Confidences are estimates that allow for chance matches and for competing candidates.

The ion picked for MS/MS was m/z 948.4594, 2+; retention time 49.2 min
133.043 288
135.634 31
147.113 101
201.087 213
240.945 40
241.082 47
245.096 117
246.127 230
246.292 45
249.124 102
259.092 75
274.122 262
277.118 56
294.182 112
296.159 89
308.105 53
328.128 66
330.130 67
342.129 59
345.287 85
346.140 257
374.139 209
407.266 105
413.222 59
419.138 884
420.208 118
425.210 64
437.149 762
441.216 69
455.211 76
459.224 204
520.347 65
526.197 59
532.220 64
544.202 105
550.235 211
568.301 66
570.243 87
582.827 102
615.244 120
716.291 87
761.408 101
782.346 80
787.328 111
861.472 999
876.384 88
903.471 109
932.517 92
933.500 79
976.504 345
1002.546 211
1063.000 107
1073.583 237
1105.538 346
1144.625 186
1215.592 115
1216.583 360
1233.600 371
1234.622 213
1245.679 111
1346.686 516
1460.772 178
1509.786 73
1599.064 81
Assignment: EFC(cam)IIQEDPDELLFK (confidence 99%)
Modified residues: carbamidomethylation on C3; Elemental formula: C86H130N18O28S; Monoisotopic mass: 1894.9023 Da; Backbone bonds with an ion: 11 of 14; Source protein: Programmed cell death protein 2-like (PDCD2L, Q9BRP1); Organism: Homo sapiens
Peaks accounted for:
133.043 288 immonium C(cam)
135.634 31 ?
147.113 101 y1
201.087 213 ?
240.945 40 ?
241.082 47 ?
245.096 117 ?
246.127 230 int C(cam)I-CO
246.292 45 ?
249.124 102 a2
259.092 75 ?
274.122 262 int C(cam)I
277.118 56 b2
294.182 112 y2
296.159 89 ?
308.105 53 int FC(cam)
328.128 66 ?
330.130 67 ?
342.129 59 int EDP
345.287 85 ?
346.140 257 ?
374.139 209 ?
407.266 105 y3
413.222 59 ?
419.138 884 b3-H2O
420.208 118 ?
425.210 64 ?
437.149 762 b3
441.216 69 ?
455.211 76 int PDEL
459.224 204 ?
520.347 65 y4
526.197 59 ?
532.220 64 b4-H2O
544.202 105 ?
550.235 211 b4
568.301 66 int PDELL
570.243 87 ?
582.827 102 ?
615.244 120 ?
716.291 87 ?
761.408 101 ?
782.346 80 ?
787.328 111 ?
861.472 999 y7
876.384 88 ?
903.471 109 ?
932.517 92 ?
933.500 79 ?
976.504 345 y8
1002.546 211 ?
1063.000 107 ?
1073.583 237 ?
1105.538 346 y9
1144.625 186 ?
1215.592 115 y10-H2O
1216.583 360 y10-NH3
1233.600 371 y10
1234.622 213 ?
1245.679 111 ?
1346.686 516 y11
1460.772 178 ?
1509.786 73 ?
1599.064 81 ?

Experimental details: In terms of species, the sample is from Homo sapiens. Precursor fragmentation: HCD.